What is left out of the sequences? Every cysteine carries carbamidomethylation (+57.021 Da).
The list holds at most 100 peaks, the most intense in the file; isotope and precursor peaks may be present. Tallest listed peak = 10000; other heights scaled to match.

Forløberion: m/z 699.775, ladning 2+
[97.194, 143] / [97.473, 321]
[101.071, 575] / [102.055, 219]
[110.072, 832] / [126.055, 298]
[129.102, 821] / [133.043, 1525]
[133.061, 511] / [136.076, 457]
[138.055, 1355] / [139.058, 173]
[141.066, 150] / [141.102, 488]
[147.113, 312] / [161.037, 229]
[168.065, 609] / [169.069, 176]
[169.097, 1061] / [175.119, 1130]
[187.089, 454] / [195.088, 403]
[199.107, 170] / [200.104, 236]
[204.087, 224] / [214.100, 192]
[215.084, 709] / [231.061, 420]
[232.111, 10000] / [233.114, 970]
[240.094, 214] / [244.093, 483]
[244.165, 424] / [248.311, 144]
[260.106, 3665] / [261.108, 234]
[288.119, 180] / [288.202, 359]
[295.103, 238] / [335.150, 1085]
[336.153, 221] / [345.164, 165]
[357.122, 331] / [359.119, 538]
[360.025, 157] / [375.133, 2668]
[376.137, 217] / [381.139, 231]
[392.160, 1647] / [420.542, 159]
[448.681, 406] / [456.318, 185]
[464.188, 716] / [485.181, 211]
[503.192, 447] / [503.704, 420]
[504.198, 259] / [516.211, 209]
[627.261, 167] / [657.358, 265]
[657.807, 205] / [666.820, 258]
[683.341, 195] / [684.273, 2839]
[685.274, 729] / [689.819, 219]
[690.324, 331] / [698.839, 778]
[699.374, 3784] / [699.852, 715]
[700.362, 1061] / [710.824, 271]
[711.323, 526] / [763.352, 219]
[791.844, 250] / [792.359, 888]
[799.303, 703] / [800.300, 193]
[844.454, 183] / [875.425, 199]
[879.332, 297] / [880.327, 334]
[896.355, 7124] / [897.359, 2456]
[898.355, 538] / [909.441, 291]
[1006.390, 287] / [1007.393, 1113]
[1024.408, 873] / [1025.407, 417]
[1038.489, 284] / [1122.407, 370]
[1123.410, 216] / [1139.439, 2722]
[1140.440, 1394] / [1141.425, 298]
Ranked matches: {"CVDQPDGYECR": 0.99}
Modifications: only the fixed ones | Chemical formula: C55H83N17O22S2 | Cleavages seen: 8 of 10 | Taxon: Homo sapiens | Observed mass: 1397.535 Da | Stretches of unproven order: C1-V2, G7-Y8
Fragment annotation: 232.111 a2; 896.355 y7; 260.106 b2; 684.273 y5; 1139.439 y9; 375.133 b3; 897.359 y7 M+1; 133.043 a1; 1140.440 y9 M+1; 175.119 y1; 1007.393 y8-17; 335.150 y2; 233.114 a2 M+1; 1024.408 y8; 685.274 y5 M+1; 464.188 y3; 799.303 y6; 101.071 Q immonium; 898.355 y7 M+2; 244.093 int DQ; 136.076 Y immonium; 503.192 b4; 503.704 y8-18(2+); 1025.407 y8 M+1; 448.681 y7(2+); 1122.407 y9-17; 880.327 y7-17 M+1; 357.122 b3-18; 1141.425 y9 M+2; 879.332 y7-17; 504.198 y8-18(2+) M+1; 261.108 b2 M+1; 336.153 y2 M+1; 102.055 E immonium; 376.137 b3 M+1; 1123.410 y9-17 M+1; 485.181 b4-18; 800.300 y6 M+1

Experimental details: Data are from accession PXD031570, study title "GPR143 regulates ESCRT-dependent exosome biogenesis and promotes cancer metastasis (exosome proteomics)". The sample is from Homo sapiens. Sample conditions: strain: MCF7; material: exosomes. Data were collected on Q Exactive.